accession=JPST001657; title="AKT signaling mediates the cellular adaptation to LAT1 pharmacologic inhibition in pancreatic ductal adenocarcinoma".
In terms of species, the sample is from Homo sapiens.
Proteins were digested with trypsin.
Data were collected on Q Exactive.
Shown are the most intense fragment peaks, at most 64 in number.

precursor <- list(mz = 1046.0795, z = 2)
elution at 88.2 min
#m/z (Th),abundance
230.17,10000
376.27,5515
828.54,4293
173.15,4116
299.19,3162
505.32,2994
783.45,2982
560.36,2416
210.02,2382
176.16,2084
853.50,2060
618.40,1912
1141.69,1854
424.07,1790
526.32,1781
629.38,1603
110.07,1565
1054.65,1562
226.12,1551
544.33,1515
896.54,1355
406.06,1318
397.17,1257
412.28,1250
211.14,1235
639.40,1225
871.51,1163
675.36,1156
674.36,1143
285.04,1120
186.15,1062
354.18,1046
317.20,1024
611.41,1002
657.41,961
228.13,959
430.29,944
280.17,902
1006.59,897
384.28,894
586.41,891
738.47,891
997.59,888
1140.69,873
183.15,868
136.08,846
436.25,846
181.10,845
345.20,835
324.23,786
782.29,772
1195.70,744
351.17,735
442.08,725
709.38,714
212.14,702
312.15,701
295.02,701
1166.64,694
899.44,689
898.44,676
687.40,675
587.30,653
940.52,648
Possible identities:
- (+229.16)-S(+79.97)LNLVDSPQPLLEK(+229.16)	75%
- (+229.16)-SLNLVDS(+79.97)PQPLLEK(+229.16)	25%
Localization is not certain.
Measured neutral mass: 2090.144 Da
Peak labels (first sequence): {"230.17": "whole tag", "324.23": "internal PLL", "376.27": "y(1)", "397.17": "b(1)", "412.28": "b(2)-H3PO4", "436.25": "internal PQPL", "505.32": "y(2)", "526.32": "b(3)-H3PO4", "618.40": "y(3)", "639.40": "b(4)-H3PO4", "738.47": "b(5)-H3PO4", "828.54": "y(5)", "853.50": "b(6)-H3PO4", "940.52": "b(7)-H3PO4", "1140.69": "y(8)"}